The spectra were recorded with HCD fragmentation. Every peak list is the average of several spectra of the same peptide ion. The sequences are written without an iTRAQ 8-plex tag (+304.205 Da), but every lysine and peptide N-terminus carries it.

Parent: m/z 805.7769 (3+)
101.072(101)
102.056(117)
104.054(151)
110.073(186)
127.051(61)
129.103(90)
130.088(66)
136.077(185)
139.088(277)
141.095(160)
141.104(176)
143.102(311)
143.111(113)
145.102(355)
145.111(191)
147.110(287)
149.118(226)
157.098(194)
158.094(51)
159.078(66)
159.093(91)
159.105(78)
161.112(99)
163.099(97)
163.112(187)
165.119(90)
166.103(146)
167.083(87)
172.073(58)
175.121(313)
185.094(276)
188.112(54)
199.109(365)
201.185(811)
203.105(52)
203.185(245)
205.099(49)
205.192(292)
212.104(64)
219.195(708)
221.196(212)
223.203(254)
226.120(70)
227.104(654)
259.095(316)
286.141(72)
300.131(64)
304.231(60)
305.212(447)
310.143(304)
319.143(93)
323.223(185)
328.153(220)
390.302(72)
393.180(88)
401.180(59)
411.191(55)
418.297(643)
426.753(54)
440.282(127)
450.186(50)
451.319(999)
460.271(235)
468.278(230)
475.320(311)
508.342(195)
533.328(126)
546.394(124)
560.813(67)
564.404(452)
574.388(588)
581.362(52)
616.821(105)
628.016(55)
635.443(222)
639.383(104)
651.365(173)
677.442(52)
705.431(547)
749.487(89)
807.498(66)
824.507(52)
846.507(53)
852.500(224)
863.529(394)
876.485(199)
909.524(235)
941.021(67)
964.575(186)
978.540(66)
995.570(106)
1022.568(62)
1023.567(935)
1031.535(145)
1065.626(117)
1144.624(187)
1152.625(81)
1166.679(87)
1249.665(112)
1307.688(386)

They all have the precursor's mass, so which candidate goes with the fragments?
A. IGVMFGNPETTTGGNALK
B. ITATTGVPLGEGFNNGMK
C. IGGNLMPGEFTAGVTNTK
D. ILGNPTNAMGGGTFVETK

Candidate A, IGVMFGNPETTTGGNALK.

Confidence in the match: 99%
Peak annotations: 102.056 imm. E; 104.054 imm. M; 300.131 internal-GGNA; 305.212 whole tag; 310.143 internal-PET-H2O; 319.143 internal-FGN; 328.153 internal-PET; 390.302 a1; 418.297 b1; 450.186 internal-MFGN; 451.319 y1; 475.320 b2; 546.394 a3; 564.404 y2; 574.388 b3; 635.443 y3; 677.442 a4; 705.431 b4; 749.487 y4; 824.507 a5; 846.507 y6-NH3; 852.500 b5; 863.529 y6; 909.524 b6; 964.575 y7; 995.570 a7; 1023.567 b7; 1065.626 y8; 1166.679 y9; 1249.665 b9